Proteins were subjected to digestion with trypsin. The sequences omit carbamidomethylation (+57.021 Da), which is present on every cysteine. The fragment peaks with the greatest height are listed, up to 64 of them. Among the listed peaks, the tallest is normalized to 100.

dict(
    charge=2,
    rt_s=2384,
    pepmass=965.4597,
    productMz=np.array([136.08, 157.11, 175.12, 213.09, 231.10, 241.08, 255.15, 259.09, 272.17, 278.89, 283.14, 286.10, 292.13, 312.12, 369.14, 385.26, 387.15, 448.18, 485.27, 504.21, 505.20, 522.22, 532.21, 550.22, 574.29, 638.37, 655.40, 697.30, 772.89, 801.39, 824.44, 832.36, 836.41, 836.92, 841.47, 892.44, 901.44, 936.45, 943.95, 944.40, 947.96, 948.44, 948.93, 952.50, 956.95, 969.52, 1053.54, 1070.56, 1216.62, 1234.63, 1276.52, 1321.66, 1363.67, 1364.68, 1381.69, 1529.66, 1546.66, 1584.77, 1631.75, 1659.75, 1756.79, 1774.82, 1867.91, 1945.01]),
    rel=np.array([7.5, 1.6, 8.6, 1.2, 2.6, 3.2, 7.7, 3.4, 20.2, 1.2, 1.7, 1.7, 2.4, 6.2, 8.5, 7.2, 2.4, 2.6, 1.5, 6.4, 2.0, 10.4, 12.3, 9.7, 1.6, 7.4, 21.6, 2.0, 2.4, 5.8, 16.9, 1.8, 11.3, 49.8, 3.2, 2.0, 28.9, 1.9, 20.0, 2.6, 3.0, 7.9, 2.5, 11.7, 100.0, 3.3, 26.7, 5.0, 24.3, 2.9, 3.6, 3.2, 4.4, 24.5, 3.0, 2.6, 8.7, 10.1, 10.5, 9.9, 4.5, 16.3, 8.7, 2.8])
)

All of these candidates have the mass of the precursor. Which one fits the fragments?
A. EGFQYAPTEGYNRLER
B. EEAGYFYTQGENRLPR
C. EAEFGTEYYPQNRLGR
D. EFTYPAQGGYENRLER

Answer: B
b and y ions matched to peaks: 2 for A, 12 for B, 1 for C and 1 for D.

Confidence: 99%
Peak labels: 136.08: imm. Y; 157.11: y1-H2O; 175.12: y1; 231.10: a2; 241.08: b2-H2O; 255.15: y2-NH3; 259.09: b2; 272.17: y2; 292.13: internal AGY; 312.12: b3-H2O; 369.14: b4-H2O; 385.26: y3; 387.15: b4; 485.27: y8^2+; 522.22: a5; 532.21: b5-H2O; 550.22: b5; 638.37: y5-NH3; 655.40: y5; 824.44: y7-NH3; 836.41: y14^2+; 841.47: y7; 952.50: y8-NH3; 956.95: prec-NH3^2+; 969.52: y8; 1053.54: y9-NH3; 1070.56: y9; 1216.62: y10-NH3; 1363.67: y11-NH3